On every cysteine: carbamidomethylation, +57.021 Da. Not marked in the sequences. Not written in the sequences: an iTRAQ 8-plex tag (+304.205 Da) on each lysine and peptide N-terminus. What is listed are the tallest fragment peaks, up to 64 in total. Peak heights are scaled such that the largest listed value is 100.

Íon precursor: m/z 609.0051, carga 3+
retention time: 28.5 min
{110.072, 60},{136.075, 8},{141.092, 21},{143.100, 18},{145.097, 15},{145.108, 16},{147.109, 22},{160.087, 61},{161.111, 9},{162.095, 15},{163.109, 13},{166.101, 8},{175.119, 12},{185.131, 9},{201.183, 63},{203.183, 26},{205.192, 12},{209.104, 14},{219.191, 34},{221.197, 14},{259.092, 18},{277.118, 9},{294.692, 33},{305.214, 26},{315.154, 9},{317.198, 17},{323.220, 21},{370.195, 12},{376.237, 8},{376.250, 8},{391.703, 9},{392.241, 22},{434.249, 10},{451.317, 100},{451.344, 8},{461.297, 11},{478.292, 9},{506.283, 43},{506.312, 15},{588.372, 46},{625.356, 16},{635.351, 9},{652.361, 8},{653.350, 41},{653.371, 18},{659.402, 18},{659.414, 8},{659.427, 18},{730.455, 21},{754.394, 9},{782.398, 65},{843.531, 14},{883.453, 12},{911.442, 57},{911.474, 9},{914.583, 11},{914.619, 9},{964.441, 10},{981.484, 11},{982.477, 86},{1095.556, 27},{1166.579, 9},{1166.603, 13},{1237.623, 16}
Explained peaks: y(1)+ +K = 451.317 | y(2)+ +H = 588.372 | y(2)++ = 294.692 | y(3)+ +A = 659.414 | y(4)+ +A = 730.455 | y(5)+ +L = 843.531 | y(6)+ +A = 914.583 | b(1)+ +S = 392.241 | b(2)+ +N = 506.283 | b(3)+ +F = 653.350 | b(4)+ +E = 782.398 | b(5)+ +E = 911.442 | b(6)+ +A = 982.477 | b(7)+ +L = 1095.556 | b(8)+ +A = 1166.603 | b(9)+ +A = 1237.623 | b(3)-H2O+ = 635.351 | a(2)+ = 478.292 | a(3)+ = 625.356 | AH internal = 209.104 | EE internal = 259.092 | FE internal = 277.118 | imm H = 110.072 | cleaved tag = 305.214
Plausible peptides:
1. SNFEEALAAHK (prob. 0.99)
Mods: only the fixed ones
Mass error: -3.1 ppm
Matched intensity: 54%
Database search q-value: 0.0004
Protein match: Protein disulfide-isomerase (P4hb, P09103)
Protein positions: 34-44
Neutral mass: 1823.993 Da

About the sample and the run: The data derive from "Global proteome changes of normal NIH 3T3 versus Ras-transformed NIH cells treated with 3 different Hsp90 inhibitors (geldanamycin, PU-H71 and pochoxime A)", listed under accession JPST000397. The sample was obtained from Mus musculus. Sample conditions: material: cultured fibroblast cells; time: 24 h treatment; medium: DMEM with 10% fetal bovine serum; mixed in run: normal NIH-3T3 and Ras-transformed NIH-3T3 cells treated with vehicle (DMSO), geldanamycin, PU-H71 or pochoxime A. Digestion protease: trypsin. The peptides were measured on TripleTOF 5600.